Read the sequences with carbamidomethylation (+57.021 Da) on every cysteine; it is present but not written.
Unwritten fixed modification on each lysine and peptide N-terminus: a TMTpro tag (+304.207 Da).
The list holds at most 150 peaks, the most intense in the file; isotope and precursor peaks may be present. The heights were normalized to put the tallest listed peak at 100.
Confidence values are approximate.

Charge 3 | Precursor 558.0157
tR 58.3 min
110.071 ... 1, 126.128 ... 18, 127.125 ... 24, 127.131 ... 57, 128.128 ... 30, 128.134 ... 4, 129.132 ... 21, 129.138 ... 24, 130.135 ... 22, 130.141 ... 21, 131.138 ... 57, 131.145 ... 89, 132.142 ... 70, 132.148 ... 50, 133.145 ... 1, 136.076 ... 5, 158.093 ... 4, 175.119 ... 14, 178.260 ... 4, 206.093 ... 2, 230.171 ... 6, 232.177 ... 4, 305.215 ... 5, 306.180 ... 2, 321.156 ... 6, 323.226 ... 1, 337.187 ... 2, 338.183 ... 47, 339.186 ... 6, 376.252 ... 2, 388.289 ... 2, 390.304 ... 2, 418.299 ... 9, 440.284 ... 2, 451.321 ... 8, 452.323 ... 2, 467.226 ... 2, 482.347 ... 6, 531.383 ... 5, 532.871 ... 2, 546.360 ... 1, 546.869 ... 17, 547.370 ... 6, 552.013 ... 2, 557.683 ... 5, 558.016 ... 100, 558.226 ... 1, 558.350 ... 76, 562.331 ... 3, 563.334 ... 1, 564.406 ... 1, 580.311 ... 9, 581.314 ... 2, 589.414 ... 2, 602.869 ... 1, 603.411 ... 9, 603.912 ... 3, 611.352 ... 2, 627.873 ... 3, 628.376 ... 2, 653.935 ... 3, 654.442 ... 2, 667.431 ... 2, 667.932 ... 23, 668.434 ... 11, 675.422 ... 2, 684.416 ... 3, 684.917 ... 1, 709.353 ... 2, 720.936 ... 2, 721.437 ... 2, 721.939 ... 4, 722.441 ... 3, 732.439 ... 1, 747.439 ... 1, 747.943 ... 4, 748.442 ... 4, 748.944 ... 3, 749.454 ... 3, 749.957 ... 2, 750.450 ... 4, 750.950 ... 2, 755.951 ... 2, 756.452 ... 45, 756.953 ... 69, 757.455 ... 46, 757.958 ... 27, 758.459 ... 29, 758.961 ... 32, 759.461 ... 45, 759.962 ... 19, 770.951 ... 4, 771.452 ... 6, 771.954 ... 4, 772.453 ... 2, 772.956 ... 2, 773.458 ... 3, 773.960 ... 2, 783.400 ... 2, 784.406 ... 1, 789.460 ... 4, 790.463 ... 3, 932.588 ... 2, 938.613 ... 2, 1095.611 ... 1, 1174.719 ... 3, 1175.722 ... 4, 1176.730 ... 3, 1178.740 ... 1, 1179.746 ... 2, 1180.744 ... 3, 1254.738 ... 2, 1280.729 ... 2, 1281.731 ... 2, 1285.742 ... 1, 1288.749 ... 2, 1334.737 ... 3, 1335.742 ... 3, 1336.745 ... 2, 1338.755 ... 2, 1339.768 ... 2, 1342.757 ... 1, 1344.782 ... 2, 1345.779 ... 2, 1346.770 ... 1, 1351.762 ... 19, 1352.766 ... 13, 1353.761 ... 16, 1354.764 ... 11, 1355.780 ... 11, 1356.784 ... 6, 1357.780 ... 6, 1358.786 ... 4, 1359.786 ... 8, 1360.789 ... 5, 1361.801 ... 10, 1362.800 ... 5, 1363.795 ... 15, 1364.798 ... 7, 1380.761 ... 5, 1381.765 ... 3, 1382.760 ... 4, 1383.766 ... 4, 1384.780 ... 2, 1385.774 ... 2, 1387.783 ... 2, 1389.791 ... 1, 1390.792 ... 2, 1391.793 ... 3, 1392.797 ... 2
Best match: LIKEIEYR
Est. probability: 99%
Not ruled out: n/a
Mods: only the fixed ones | Mass error: +2.2 ppm | Bond coverage: 7 of 7 | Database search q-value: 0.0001 | Protein's organism: Mus musculus | Order taken from the database: none
Peak labels: 126.128 reporter ion, 127.125 reporter ion, 127.131 reporter ion, 128.128 reporter ion, 128.134 reporter ion, 129.132 reporter ion, 129.138 reporter ion, 130.135 reporter ion, 130.141 reporter ion, 131.138 reporter ion, 131.145 reporter ion, 132.142 reporter ion, 132.148 reporter ion, 133.145 reporter ion, 136.076 immonium Y, 158.093 y1-NH3, 175.119 y1, 305.215 intact tag, 321.156 y2-NH3, 338.183 y2, 339.186 y2 isotope, 390.304 a1, 418.299 b1, 467.226 y3, 482.347 b3²⁺, 531.383 b2, 546.869 b4²⁺, 547.370 b4²⁺ isotope, 552.013 precursor-H2O³⁺, 558.016 precursor³⁺, 558.350 precursor³⁺ isotope, 562.331 y6-H2O²⁺, 580.311 y4, 581.314 y4 isotope, 603.411 b5²⁺, 603.912 b5²⁺ isotope, 627.873 y7²⁺, 628.376 y7²⁺ isotope, 667.932 b6²⁺, 668.434 b6²⁺ isotope, 709.353 y5, 1254.738 y7

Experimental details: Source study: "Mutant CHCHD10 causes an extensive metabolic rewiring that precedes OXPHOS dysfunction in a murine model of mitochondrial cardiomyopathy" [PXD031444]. Organism(s): Mus musculus. Experimental condition: material: heart. Protease for the digest: trypsin. Instrument and fragmentation method: Orbitrap Fusion Lumos, HCD.